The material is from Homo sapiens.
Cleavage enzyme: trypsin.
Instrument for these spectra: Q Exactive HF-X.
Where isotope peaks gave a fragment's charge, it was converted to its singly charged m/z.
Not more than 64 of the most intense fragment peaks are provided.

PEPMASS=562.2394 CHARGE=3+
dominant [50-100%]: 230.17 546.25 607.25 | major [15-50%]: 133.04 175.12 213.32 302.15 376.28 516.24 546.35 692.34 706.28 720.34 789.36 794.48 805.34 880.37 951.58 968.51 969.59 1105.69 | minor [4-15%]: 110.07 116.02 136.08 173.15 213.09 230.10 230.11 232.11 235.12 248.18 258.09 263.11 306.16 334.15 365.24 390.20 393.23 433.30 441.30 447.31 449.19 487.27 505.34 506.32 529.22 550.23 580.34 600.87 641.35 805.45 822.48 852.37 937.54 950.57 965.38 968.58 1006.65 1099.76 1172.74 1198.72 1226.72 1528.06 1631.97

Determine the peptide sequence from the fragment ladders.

The neutral mass calculated from the precursor m/z 562.2394 and charge 3+ is 1683.696 Da.

The y ions, taken from the C-terminus, build up from water plus a proton (19.018):
y1 175.12: +156.10 = R
y3 449.19: +274.07 = a gap that fits C(+57.02) + N (order open)
y4 546.25: +97.06 = P
y5 706.28: +160.03 = C(+57.02)
y6 805.34: +99.06 = V
y7 965.38: +160.04 = C(+57.02)
MH+ minus the last y ion: 719.32 = a stretch that the mass alone does not identify

The b ions, taken from the N-terminus, build up from a proton (1.007):
b1 390.20: +389.19 = C(+57.02) with the terminal +229.16
b2 550.23: +160.03 = C(+57.02)
b3 607.25: +57.02 = G
b4 720.34: +113.09 = L/I
b5 880.37: +160.03 = C(+57.02)

So far the sequence reads [TMT6plex]-C[Carbamidomethyl]C[Carbamidomethyl]GLC[Carbamidomethyl]VC[Carbamidomethyl]P<274.07>R, with masses in place of the unread parts. L = Leu or Ile.

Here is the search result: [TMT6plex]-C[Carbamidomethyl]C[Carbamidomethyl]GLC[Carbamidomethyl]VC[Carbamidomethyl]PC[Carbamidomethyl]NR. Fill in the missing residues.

274.07 = C[Carbamidomethyl]N (calculated 274.074)
The whole peptide comes to 1683.697 Da, against 1683.696 measured.

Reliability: 0.99
Peak assignments:
230.17 → whole tag
607.25 → b3
546.25 → y4
133.04 → immonium C(cam)
706.28 → y5
720.34 → b4
175.12 → y1
805.34 → y6
692.34 → a4
880.37 → b5
965.38 → y7
852.37 → a5
529.22 → y4-NH3
550.23 → b2
390.20 → b1
449.19 → y3